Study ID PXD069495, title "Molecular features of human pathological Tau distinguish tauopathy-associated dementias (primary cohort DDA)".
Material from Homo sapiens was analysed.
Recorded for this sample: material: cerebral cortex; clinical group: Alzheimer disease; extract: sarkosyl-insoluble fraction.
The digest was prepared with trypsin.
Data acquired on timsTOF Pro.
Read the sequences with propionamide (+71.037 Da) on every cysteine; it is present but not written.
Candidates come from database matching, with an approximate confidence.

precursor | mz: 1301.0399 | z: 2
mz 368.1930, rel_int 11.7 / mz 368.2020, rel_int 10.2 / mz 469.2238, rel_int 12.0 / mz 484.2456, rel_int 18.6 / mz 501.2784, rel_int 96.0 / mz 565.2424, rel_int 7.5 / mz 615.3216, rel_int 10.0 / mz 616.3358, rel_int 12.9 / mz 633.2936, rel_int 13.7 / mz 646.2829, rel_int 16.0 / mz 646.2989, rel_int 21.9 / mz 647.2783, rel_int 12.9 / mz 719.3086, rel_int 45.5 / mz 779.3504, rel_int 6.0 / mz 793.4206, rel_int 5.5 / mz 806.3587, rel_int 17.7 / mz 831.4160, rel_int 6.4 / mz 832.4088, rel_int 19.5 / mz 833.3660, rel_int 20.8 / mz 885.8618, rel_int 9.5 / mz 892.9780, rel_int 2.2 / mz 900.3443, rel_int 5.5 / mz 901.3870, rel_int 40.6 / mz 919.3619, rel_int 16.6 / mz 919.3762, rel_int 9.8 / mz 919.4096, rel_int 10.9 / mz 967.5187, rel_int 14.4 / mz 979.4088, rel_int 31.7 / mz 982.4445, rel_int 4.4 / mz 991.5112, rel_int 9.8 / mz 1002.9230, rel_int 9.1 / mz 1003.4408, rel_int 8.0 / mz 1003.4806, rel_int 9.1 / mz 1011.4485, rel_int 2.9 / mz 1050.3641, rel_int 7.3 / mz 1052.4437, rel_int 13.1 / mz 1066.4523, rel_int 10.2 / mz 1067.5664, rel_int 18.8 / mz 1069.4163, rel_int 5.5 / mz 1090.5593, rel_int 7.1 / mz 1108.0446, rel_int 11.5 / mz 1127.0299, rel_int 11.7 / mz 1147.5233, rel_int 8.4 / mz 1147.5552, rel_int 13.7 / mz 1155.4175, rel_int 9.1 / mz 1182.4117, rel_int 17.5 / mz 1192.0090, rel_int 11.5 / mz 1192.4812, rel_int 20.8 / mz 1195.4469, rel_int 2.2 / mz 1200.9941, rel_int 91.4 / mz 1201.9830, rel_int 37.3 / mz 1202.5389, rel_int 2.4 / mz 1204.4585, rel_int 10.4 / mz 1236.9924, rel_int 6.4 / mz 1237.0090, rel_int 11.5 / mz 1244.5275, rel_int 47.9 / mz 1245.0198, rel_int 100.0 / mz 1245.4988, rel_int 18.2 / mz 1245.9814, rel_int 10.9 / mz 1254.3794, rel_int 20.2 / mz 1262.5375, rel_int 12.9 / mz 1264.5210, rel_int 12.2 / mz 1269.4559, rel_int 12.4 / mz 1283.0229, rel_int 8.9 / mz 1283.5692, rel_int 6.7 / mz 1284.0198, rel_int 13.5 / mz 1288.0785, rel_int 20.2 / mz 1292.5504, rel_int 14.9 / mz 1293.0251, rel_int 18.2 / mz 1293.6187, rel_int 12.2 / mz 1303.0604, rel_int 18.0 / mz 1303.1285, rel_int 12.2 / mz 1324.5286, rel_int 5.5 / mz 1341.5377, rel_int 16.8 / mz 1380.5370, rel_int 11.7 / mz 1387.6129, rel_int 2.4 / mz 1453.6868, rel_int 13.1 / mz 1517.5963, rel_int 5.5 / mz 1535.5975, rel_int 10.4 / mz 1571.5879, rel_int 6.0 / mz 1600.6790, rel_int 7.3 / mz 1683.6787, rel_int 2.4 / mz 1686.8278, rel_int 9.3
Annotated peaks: y5-NH3 (484.2456), y5 (501.2784), y6 (615.3216), b7 (646.2829), b9-H2O (901.3870), b9 (919.4096), y10 (1003.4408), b10 (1066.4523), y24-H2O++ (1192.0090), y24-NH3++ (1192.4812), y24++ (1200.9941), y25++ (1244.5275), y25++ isotope (1245.0198), y13-NH3 (1245.4988), y13 (1262.5375), precursor-NH3++ (1292.5504), y16-H2O (1517.5963), y16 (1535.5975)
Interpretation: [Acetyl]-ASPGSGFWSFGSEDGSGDSENPGTAR
P(correct): 90%
Alternatives: none in contention
Modified residues: acetylation on the N-terminus
Formula: C109H153N31O44
Calculated mass: 2600.0688 Da
Precursor mass error: -1.4 ppm
Bonds covered: 9 of 25
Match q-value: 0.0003
From protein: Glutamate decarboxylase 2 (GAD2, Q05329)
Location: 2-27
Organism: Homo sapiens
Measured neutral mass: 2600.065 Da
Stretches of unproven order: P3-F7, W8-S9, G11-E13, D14-S16, G17-E20, P22-R26